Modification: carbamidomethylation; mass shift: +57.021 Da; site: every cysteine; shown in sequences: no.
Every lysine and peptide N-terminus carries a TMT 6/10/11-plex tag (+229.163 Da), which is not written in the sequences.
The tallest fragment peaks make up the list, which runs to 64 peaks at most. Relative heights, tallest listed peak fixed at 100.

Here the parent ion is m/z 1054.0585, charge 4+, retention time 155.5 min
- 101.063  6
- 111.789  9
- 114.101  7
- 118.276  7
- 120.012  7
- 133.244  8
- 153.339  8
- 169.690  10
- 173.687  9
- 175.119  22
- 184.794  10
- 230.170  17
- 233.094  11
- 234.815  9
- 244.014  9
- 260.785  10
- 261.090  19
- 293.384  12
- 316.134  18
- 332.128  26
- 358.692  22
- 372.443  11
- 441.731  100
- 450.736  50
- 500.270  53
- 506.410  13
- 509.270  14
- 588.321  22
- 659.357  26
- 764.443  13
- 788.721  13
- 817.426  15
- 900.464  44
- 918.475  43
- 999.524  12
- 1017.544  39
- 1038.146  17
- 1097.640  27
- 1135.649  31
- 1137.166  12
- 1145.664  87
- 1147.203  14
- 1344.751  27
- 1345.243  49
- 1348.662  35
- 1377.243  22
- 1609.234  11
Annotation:
175.119	y1
230.170	whole tag
316.134	int. PMS
332.128	int. MEA
588.321	b4
659.357	b5
817.426	b7
900.464	b8-H2O
918.475	b8
999.524	b9-H2O
1017.544	b9
1135.649	y9
1145.664	y17²⁺
1348.662	b12
Hits: {"GTEAAGTTVMEAIPMSM(ox)PPTIQFNKPFVIILYDR": "45%", "GTEAAGTTVMEAIPM(ox)SMPPTIQFNKPFVIILYDR": "45%"}
Positional isomers that this scan does not fully resolve.
Species: Felis catus
Precursor neutral mass: 4212.205 Da

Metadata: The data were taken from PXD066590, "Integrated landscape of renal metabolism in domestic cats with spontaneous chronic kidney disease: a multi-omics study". Taxon: Felis catus. Sample details: material: kidney medulla. The peptides come from proteins digested with trypsin. The spectra were recorded on Orbitrap Fusion Lumos.